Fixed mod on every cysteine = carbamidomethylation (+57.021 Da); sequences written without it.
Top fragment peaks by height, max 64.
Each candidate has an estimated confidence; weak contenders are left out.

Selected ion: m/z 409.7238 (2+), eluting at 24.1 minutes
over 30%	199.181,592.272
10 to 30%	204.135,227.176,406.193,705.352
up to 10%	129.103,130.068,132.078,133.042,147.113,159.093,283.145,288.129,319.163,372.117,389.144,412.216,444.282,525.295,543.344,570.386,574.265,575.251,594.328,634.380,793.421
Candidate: LIWSDGK
Confidence: 99%
Molecular formula: C38H59N9O11
Calculated monoisotopic mass: 817.4334 Da
Mass error: -0.4 ppm
Share of listed intensity explained: 89%
Bonds covered: 6 of 6
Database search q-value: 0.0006
Protein match: Subtilisin-like protease SBT5.3 (LOC101495348, A0A1S2YCG2)
Residues: 754-760
Taxon: Cicer arietinum
Measured neutral mass: 817.433 Da
Identified fragments: 147.113 y1, 204.135 y2, 319.163 y3, 406.193 y4, 592.272 y5, 705.352 y6, 227.176 b2, 129.103 y1-H2O, 574.265 y5-H2O, 575.251 y5-NH3, 288.129 y5-NH3++, 199.181 a2, 389.144 internal-WSD, 159.093 W immonium

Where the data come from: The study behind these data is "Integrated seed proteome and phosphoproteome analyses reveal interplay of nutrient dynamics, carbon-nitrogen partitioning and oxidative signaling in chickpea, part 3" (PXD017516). Species: Cicer arietinum. Phenol extraction with methanolic ammonium acetate precipitation, TFE-based in-solution trypsin digestion, TiO2 phosphopeptide enrichment; LC-MS/MS on TripleTOF 6600. The protein sample was treated with trypsin for digestion. These spectra were measured on TripleTOF 6600.